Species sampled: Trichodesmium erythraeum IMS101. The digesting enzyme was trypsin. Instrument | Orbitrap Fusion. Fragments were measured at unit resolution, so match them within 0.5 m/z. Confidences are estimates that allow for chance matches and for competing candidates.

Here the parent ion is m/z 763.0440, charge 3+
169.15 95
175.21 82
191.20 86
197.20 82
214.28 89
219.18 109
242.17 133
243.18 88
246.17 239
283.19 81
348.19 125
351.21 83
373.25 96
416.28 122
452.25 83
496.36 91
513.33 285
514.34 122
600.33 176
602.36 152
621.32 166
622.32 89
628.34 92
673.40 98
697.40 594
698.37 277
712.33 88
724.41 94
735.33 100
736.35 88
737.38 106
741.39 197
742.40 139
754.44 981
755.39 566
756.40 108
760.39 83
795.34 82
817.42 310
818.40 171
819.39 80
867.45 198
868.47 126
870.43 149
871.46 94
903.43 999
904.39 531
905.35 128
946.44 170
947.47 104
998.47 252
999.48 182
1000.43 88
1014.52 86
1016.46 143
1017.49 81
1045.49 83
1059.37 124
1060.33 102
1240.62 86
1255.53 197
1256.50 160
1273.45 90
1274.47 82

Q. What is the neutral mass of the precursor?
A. 2286.110 Da = 3 × (m/z − 1.00728).

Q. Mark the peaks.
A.
- 175.21: y1
- 191.20: a2
- 219.18: b2
- 348.19: b3
- 416.28: y4
- 513.33: y5
- 514.34: y5 M+1
- 600.33: y6
- 621.32: b5
- 622.32: b5 M+1
- 628.34: b11-H2O++
- 697.40: y7
- 698.37: y7 M+1
- 737.38: y8-NH3
- 741.39: y14++
- 754.44: y8
- 755.39: y8 M+1
- 867.45: y9
- 868.47: y9 M+1
- 1014.52: y10
- 1059.37: b9
- 1060.33: b9 M+1
- 1255.53: b11-H2O
- 1256.50: b11-H2O M+1

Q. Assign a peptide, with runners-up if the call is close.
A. FAEIC(cam)ADHDITFIGPSPAGIR (confidence 99%)

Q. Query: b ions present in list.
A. b2, b3, b5 and b9.

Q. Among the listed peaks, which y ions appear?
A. y1, y4, y5, y6, y7, y8, y9, y10 and y14.